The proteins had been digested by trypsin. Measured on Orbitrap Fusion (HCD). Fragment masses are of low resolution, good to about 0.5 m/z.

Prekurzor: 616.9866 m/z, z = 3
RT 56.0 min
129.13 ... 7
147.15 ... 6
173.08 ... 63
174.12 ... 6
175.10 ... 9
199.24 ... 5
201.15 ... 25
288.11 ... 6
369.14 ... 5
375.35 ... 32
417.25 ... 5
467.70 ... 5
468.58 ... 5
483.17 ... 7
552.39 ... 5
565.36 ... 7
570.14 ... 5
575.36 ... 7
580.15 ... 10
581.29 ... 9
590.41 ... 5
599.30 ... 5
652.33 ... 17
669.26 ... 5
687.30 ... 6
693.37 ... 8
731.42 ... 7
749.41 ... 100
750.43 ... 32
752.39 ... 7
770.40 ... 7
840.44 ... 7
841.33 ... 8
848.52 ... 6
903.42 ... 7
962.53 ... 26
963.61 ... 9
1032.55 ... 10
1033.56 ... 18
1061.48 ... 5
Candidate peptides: {"SISVN[+0.9840]GQTVNVPSYQVR": "85%", "SISVNGQ[+0.9840]TVNVPSYQVR": "10%"}
Calculated monoisotopic mass: 1847.9377 Da
Cleavages seen: 10 of 16
Observed mass: 1847.938 Da
Fragment ions for the leading candidate: 749.41 y6+ | 173.08 a2+ | 750.43 y6+ iso1 | 375.35 y6++ | 962.53 y8+ | 201.15 b2+ | 652.33 y5+ | 963.61 y8+ iso1 | 175.10 y1+ | 770.40 b8-H2O+ | 731.42 y6-H2O+ | 565.36 y4+ | 687.30 b7+ | 848.52 y7+ | 288.11 b3+ | 369.14 b4-H2O+ | 590.41 b12-H2O++ | 1061.48 y9+ | 669.26 b7-H2O+ | 599.30 b12++